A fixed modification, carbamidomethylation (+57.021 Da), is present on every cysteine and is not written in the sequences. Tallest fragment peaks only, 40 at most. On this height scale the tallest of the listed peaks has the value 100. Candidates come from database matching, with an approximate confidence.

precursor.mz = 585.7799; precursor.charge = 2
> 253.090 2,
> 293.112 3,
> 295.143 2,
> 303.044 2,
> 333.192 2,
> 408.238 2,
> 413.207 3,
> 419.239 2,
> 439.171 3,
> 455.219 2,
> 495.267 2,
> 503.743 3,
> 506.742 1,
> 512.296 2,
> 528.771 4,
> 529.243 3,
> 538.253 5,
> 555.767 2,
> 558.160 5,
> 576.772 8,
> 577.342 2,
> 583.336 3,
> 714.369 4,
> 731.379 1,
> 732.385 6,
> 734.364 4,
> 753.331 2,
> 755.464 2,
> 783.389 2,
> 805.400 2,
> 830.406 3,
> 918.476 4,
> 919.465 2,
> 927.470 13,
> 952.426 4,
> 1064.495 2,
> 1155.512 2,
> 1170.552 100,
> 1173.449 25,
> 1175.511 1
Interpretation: no peptide assigned
Neutral mass: 1169.545 Da

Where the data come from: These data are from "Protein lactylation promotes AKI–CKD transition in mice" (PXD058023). Organism: Mus musculus. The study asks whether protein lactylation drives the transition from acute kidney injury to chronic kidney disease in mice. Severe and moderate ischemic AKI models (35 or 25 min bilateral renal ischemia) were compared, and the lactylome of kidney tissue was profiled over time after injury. Sample conditions: material: kidney. Proteolysis: trypsin. Measured on timsTOF Pro. Fragments with a clear isotope pattern were recalculated as singly charged ions.